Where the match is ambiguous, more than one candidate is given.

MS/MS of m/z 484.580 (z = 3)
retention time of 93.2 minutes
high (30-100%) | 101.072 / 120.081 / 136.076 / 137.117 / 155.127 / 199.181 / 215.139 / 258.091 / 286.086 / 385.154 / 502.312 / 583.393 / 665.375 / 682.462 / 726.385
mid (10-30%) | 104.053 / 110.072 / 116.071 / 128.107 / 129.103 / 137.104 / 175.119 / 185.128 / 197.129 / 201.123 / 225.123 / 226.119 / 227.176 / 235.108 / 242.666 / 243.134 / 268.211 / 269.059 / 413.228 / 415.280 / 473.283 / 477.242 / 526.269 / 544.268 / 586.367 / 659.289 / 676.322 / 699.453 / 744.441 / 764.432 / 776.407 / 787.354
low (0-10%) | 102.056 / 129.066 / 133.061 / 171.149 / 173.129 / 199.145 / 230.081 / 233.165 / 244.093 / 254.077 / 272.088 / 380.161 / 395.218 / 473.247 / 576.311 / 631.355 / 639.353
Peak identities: y1 (155.127), y2 (268.211), y3 (415.280), y4 (502.312), y5 (665.375), b3 (413.228), b4 (544.268), b5 (659.289), b6 (787.354), y1-H2O (137.117), y6-NH3 (776.407), b3-H2O (395.218), imm. Q (101.072), imm. E (102.056), imm. M (104.053), imm. F (120.081), imm. Y (136.076)
Proposed sequence: K(+8.01)FEMDQYSFIK(+8.01)
Chance of being right: 0.99
PTMs: a heavy SILAC label on K1 and a heavy SILAC label on K11 | Calculated mass: 1450.7137 Da | Intensity explained: 32% | Bonds covered: 8 of 10 | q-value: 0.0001 | Source protein: type I protein arginine methyltransferase (Art3, Q9VFB3) | Position in protein: 83-93 | Organism: Drosophila melanogaster | Neutral mass: 1450.718 Da

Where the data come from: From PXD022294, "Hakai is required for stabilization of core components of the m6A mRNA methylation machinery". The origin of the sample is Drosophila melanogaster. Conditions of this sample: strain: S2R+; material: cells; silac mix: Hakai knockdown (heavy) vs lacZ control knockdown (light), forward. Proteins were proteolysed with trypsin. Run on Q Exactive Plus, fragmented with HCD.